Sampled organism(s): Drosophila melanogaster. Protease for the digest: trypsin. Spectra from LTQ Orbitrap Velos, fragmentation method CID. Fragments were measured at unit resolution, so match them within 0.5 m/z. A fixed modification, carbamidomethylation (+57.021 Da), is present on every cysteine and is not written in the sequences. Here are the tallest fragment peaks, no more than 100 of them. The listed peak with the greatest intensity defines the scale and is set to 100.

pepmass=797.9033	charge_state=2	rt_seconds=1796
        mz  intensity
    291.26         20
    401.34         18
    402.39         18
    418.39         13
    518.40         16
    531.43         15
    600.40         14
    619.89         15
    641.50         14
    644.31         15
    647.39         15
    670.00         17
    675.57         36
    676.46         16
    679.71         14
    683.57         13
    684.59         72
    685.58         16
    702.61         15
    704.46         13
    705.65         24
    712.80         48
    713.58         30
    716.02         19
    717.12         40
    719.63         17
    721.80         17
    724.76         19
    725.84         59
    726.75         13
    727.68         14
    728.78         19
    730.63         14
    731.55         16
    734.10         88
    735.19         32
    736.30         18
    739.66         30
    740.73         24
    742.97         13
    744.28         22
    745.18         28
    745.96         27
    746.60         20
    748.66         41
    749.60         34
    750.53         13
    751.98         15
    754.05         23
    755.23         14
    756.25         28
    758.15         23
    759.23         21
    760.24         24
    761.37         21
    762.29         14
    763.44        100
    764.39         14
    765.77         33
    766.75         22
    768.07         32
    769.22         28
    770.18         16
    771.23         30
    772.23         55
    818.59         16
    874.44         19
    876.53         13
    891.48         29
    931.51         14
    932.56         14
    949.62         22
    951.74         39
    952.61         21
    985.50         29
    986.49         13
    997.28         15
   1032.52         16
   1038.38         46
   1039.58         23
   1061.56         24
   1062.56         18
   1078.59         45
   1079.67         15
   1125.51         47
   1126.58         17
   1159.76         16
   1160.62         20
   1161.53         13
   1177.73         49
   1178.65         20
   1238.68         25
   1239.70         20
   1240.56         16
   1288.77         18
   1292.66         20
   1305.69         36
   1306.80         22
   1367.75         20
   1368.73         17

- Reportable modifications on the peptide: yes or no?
  The answer is no.

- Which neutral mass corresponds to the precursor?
  1593.792 Da, obtained as 2 × (m/z − 1.00728).

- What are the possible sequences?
  VKELSFQSEEDRK (high)

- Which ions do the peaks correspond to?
  418.39: y3 | 763.44: y6 | 891.48: y7 | 1038.38: y8 | 1125.51: y9 | 1238.68: y10 | 619.89: y10++ | 1367.75: y11 | 684.59: y11++ | 748.66: y12++ | 704.46: b6 | 1177.73: b10 | 1292.66: b11 | 1160.62: b10-NH3 | 764.39: y6 13C | 1039.58: y8 13C | 1126.58: y9 13C | 1161.53: b10-NH3 13C | 1178.65: b10 13C | 1239.70: y10 13C | 1368.73: y11 13C

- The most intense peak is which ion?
  The peak at m/z 763.44 is assigned to y6, which represents the last 6 residues (SEEDRK), charge 1+.

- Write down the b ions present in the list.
  b6, b10 and b11.